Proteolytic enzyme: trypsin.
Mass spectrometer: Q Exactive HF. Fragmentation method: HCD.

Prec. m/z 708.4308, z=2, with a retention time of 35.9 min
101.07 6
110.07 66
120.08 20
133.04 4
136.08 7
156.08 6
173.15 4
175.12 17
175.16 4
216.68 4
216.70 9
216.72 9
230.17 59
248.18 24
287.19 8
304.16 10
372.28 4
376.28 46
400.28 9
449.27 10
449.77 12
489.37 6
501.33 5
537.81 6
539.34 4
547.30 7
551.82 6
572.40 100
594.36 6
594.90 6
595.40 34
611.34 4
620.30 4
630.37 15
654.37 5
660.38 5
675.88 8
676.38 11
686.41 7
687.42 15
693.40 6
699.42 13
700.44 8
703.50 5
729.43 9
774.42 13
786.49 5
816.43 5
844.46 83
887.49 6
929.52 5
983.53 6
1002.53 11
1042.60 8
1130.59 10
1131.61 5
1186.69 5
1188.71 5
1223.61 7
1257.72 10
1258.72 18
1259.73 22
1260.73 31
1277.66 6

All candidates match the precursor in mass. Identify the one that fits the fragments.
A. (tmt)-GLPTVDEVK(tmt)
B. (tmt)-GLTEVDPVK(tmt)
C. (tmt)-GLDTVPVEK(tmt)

B = (tmt)-GLTEVDPVK(tmt). Matched ions (b and y): 3 for A, 10 for B and 3 for C.

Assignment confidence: firm
Annotation: 572.40 is y(3), 844.46 is b(6), 230.17 is tag ion, 376.28 is y(1), 630.37 is b(4), 687.42 is y(4), 699.42 is precursor-18^2, 729.43 is b(5), 400.28 is b(2), 287.19 is b(1), 501.33 is b(3), 786.49 is y(5), 372.28 is a(2)